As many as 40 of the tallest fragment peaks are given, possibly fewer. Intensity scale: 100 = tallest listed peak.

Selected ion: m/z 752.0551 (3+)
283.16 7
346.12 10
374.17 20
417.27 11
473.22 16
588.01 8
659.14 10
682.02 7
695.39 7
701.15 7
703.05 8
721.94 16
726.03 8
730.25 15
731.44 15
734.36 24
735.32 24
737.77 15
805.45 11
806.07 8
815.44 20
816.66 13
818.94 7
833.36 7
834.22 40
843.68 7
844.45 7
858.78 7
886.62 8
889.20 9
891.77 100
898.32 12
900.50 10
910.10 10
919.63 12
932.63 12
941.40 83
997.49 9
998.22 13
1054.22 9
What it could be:
1. (carb)-GC(cam)IVDGPLALDNAVSQIAAAQK - 40%
Measured neutral mass: 2253.143 Da
Peak assignments:
283.16 7 unknown
346.12 10 y3 or a3
374.17 20 b3
417.27 11 y4
473.22 16 b4
588.01 8 unknown
659.14 10 unknown
682.02 7 unknown
695.39 7 unknown
701.15 7 unknown
703.05 8 unknown
721.94 16 unknown
726.03 8 unknown
730.25 15 unknown
731.44 15 unknown
734.36 24 unknown
735.32 24 unknown
737.77 15 unknown
805.45 11 y16++
806.07 8 unknown
815.44 20 unknown
816.66 13 unknown
818.94 7 unknown
833.36 7 unknown
834.22 40 y17++
843.68 7 unknown
844.45 7 unknown
858.78 7 unknown
886.62 8 unknown
889.20 9 unknown
891.77 100 y18++
898.32 12 unknown
900.50 10 unknown
910.10 10 unknown
919.63 12 b18++
932.63 12 unknown
941.40 83 y19++
997.49 9 y20++
998.22 13 unknown
1054.22 9 unknown

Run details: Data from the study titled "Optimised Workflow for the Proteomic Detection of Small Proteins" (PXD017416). The biological material was derived from Bacillus subtilis subsp. subtilis str. 168. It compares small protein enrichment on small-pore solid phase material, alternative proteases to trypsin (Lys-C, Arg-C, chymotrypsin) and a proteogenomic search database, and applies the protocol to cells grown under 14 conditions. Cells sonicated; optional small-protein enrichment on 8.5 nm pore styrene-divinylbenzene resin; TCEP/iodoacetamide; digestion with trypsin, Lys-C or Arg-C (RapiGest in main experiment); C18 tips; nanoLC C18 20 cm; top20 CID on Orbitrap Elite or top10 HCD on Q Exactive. The protease here was trypsin. Acquired with CID fragmentation. The fragment scans are low resolution (about ±0.5 m/z).